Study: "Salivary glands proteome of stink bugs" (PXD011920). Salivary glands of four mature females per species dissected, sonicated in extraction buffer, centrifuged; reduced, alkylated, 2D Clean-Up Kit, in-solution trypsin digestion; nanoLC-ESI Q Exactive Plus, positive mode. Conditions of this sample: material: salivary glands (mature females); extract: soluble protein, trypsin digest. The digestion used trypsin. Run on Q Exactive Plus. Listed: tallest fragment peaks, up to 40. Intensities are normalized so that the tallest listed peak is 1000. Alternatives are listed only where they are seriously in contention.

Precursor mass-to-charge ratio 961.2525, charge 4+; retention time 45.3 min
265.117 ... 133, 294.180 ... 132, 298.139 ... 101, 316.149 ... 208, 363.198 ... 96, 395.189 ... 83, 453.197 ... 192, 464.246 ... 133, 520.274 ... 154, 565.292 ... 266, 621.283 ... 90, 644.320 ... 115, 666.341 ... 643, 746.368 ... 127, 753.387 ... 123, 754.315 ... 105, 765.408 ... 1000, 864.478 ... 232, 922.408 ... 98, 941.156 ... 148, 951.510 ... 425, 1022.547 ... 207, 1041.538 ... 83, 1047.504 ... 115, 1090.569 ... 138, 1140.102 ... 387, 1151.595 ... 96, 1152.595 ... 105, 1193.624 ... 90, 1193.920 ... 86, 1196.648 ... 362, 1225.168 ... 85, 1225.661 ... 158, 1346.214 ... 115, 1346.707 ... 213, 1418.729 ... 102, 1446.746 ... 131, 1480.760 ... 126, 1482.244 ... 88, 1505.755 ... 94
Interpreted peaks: 363.20 (y3); 464.25 (y4); 565.29 (y5); 666.34 (y6); 765.41 (y7); 864.48 (y8); 951.51 (y9); 1022.55 (y10); 1151.60 (y11); 265.12 (b2); 1418.73 (b13); 1505.76 (b14); 753.39 (b14^2); 1090.57 (b20^2); 1140.10 (b21^2); 1196.65 (b22^2); 1225.17 (b23^2); 1346.21 (b26^2); 644.32 (b12-H2O^2); 1480.76 (b29-H2O^2); 1152.60 (y11 isotope); 1225.66 (b23^2 isotope); 1346.71 (b26^2 isotope)
Proposed peptide: TYVTERPVNSASISPILDHVVLGGGQEASVVTTTSTR
P(correct): 90%
Also possible: none close
Theoretical neutral mass: 3840.9858 Da
Error: -1.3 ppm
Share of listed intensity explained: 72%
Residues whose order the peaks leave open: T1-Y2, V3-I13, P15-V20, G24-Q26, S35-R37